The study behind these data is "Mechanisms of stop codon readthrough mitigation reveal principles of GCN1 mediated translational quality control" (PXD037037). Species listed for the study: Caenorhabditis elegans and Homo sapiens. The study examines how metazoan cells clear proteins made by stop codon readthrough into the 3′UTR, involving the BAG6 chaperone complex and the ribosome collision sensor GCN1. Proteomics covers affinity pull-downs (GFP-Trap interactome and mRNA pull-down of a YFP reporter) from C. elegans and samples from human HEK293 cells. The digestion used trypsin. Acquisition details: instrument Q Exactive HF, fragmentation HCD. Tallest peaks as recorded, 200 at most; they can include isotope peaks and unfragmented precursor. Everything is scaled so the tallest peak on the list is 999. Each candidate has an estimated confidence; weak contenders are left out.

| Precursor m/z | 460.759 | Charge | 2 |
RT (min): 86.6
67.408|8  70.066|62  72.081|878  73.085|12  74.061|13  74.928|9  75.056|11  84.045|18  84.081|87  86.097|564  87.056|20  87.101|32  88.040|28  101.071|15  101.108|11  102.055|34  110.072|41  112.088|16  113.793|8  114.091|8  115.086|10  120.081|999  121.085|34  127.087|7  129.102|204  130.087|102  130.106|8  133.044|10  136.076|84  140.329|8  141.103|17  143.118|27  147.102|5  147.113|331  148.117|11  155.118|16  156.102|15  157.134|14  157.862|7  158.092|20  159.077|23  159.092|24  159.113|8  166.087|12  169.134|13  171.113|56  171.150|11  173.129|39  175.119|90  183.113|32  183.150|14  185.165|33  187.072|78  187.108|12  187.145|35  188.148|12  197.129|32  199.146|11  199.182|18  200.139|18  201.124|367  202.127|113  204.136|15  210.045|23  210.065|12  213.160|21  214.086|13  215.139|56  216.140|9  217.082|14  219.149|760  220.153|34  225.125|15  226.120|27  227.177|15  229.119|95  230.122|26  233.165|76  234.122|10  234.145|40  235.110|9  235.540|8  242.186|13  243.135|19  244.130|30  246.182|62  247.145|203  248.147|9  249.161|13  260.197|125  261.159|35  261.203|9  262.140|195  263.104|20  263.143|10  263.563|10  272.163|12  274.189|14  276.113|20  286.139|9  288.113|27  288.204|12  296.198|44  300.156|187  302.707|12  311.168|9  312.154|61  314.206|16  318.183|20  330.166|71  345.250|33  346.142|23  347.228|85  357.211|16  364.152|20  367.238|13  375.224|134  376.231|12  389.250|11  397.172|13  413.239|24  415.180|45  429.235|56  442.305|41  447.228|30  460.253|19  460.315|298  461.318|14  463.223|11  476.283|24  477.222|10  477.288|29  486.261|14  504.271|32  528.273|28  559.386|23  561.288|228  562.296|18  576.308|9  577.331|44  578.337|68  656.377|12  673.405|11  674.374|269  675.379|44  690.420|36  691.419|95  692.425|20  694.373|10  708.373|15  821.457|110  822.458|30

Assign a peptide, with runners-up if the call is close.
VFLGELDK
Confidence: firm, 99%

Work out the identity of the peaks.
{"72.081": "immonium V", "73.085": "immonium V iso1", "84.045": "immonium E-H2O", "84.081": "immonium K-NH3", "86.097": "immonium L/I", "87.101": "immonium L/I iso1", "88.040": "immonium D", "101.108": "immonium K", "102.055": "immonium E", "120.081": "immonium F", "121.085": "immonium F iso1", "129.102": "y1-H2O", "130.087": "y1-NH3", "130.106": "y1-H2O iso1", "143.118": "internal LG-CO", "147.113": "y1", "148.117": "y1 iso1", "159.077": "internal GE-CO", "171.113": "internal LG", "187.072": "internal GE", "201.124": "internal LD-CO", "202.127": "internal LD-CO iso1", "215.139": "internal EL-CO", "216.140": "internal EL-CO iso1", "219.149": "a2", "220.153": "a2 iso1", "225.125": "internal EL-H2O", "229.119": "internal LD", "230.122": "internal LD iso1", "233.165": "internal FL-CO", "243.135": "internal EL", "244.130": "y2-H2O", "247.145": "b2", "248.147": "b2 iso1", "261.159": "internal FL", "262.140": "y2", "263.143": "y2 iso1", "300.156": "internal LGE", "318.183": "internal FLG", "357.211": "y3-H2O", "375.224": "y3", "376.231": "y3 iso1", "413.239": "internal LGEL", "415.180": "internal GELD", "447.228": "internal FLGE", "486.261": "y4-H2O", "504.271": "y4", "561.288": "y5", "562.296": "y5 iso1", "674.374": "y6", "675.379": "y6 iso1"}

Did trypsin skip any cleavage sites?
None were missed.

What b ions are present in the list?
b2.